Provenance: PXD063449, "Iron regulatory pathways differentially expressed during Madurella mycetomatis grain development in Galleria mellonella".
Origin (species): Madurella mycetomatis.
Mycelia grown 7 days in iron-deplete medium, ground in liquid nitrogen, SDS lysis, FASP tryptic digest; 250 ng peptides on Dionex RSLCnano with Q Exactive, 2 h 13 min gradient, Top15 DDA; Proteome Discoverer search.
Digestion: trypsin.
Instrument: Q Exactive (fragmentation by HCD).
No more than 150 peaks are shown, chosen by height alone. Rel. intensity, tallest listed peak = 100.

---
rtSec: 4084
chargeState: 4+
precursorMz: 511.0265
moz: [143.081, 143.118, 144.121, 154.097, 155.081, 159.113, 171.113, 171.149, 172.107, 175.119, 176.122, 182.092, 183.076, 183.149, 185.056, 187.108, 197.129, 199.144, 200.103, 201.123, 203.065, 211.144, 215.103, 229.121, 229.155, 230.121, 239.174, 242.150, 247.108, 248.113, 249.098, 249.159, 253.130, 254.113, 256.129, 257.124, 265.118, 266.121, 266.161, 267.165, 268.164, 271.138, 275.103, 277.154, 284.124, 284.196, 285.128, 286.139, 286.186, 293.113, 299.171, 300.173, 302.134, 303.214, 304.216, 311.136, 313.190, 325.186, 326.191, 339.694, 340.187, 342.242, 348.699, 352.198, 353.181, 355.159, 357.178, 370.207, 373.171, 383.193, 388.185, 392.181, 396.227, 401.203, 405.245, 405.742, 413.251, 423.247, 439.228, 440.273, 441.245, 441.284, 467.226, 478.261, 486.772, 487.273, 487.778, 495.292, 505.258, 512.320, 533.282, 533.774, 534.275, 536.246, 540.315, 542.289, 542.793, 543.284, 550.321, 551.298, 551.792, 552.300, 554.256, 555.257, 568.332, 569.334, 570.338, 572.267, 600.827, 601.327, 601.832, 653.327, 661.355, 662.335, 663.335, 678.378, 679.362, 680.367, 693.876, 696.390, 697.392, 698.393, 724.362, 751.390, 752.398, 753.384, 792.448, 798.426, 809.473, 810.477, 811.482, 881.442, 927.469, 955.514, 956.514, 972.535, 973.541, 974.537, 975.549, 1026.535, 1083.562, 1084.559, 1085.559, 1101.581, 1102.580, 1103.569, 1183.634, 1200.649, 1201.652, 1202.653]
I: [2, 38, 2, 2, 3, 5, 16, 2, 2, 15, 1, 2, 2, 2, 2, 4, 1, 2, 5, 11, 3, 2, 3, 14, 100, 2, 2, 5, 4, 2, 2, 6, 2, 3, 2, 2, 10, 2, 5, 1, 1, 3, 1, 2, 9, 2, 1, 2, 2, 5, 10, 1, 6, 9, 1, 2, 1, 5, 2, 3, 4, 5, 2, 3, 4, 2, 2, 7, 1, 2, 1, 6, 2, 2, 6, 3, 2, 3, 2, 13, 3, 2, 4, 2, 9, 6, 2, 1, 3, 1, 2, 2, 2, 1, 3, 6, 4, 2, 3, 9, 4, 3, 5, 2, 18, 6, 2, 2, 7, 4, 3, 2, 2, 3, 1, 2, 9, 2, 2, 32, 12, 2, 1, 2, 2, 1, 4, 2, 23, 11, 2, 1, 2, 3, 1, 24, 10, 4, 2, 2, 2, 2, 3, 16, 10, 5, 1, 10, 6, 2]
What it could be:
#1 GIQAAVDSVVEYLQQHKR | 99%
Chemical formula: C89H145N27O28 | Theoretical neutral mass: 2040.0752 Da | Precursor error: +0.8 ppm | Intensity explained: 70% | Bonds covered: 15 of 17 | From protein: Heat shock protein 60 (MMYC01_201385, A0A175WCI9) | Order not fixed by the main ion series: G1-I2, S8-V9
Peak annotations: 143.081: internal AA; 143.118: a2; 144.121: a2 13C; 159.113: internal SV-CO; 171.113: b2; 171.149: internal VV-CO; 172.107: internal QA-CO; 175.119: y1; 176.122: y1 13C; 185.056: internal DS-H2O; 187.108: internal SV; 199.144: internal VV; 200.103: internal QA; 201.123: internal VE-CO; 203.065: internal DS; 215.103: internal VD; 229.121: internal VE; 230.121: internal VE 13C; 242.150: internal IQ; 249.159: internal YL-CO; 257.124: internal QQ; 265.118: internal EY-CO; 266.121: internal EY-CO 13C; 266.161: internal HK; 267.165: internal HK 13C; 271.138: internal QAA; 275.103: internal EY-H2O; 277.154: internal YL; 284.124: internal VDS-H2O; 285.128: internal VDS-H2O 13C; 286.139: internal AVD; 286.186: y2-NH3; 293.113: internal EY; 299.171: b3; 300.173: b3 13C; 302.134: internal VDS; 303.214: y2; 304.216: y2 13C; 340.187: y5-NH3^2; 348.699: y5^2; 352.198: b4-H2O; 353.181: b4-NH3; 357.178: internal AAVD; 370.207: b4; 373.171: internal AVDS; 392.181: internal VEY; 401.203: internal VDSV; 413.251: a5; 423.247: y3-NH3; 440.273: y3; 441.245: b5; 478.261: y7-NH3^2; 486.772: y7^2; 487.273: y7^2 13C; 487.778: y7^2 13C2; 512.320: a6; 540.315: b6; 542.289: y8-H2O^2; 542.793: y8-H2O^2 13C; 550.321: y4-H2O; 551.298: y8^2; 568.332: y4; 569.334: y4 13C; 570.338: y4 13C2; 600.827: y9^2; 601.327: y9^2 13C; 601.832: y9^2 13C2; 679.362: y5-NH3; 680.367: y5-NH3 13C; 693.876: y11^2; 696.390: y5; 697.392: y5 13C; 698.393: y5 13C2; 724.362: b8-H2O; 751.390: y12^2; 792.448: y6-NH3; 809.473: y6; 810.477: y6 13C; 811.482: y6 13C2; 955.514: y7-NH3; 956.514: y7-NH3 13C; 972.535: y7; 973.541: y7 13C; 974.537: y7 13C2; 1083.562: y8-H2O; 1084.559: y8-NH3; 1085.559: y8-NH3 13C; 1101.581: y8; 1102.580: y8 13C; 1200.649: y9; 1201.652: y9 13C; 1202.653: y9 13C2